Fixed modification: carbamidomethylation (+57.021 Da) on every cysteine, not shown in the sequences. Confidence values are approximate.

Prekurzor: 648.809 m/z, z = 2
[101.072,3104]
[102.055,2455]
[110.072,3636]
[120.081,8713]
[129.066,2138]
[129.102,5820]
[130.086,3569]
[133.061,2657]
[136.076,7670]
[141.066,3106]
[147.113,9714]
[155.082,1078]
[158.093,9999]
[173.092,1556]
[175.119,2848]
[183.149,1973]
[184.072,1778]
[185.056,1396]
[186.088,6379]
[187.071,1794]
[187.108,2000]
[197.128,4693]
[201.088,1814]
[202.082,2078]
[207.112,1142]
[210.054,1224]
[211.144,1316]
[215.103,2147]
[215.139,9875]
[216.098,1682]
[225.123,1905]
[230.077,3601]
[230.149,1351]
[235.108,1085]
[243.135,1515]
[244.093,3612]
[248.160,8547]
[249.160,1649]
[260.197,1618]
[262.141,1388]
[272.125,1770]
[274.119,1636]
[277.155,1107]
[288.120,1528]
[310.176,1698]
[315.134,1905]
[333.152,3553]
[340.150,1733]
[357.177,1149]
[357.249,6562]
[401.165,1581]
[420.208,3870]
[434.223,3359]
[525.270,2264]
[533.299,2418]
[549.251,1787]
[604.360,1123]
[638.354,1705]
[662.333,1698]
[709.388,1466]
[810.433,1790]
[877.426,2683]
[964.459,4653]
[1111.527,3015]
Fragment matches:
mz,ion
147.113,y1
262.141,y2
420.208,y4
549.251,y5
662.333,y6
877.426,y8
964.459,y9
1111.527,y10
186.088,b2
333.152,b3
129.102,y1-H2O
130.086,y1-NH3
158.093,a2
288.120,internal ESA
101.072,Imm-Q
102.055,Imm-E
120.081,Imm-F
Leading candidate: NAFSSQLESADK
How sure: 99%
Other possibilities: none close
Chemical formula: C54H85N15O22
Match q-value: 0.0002
Organism: Caenorhabditis elegans
Probably co-isolated: EIDQTAINTYK, charge 2, m/z 648.33; its peaks: b2 243.135, y2 310.176, y4 525.270, y5 638.354, y6 709.388, y7 810.433

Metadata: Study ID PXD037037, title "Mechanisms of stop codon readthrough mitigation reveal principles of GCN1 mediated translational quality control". Organisms in this study: Caenorhabditis elegans and Homo sapiens. The digesting enzyme was trypsin. Setup: Q Exactive HF, HCD.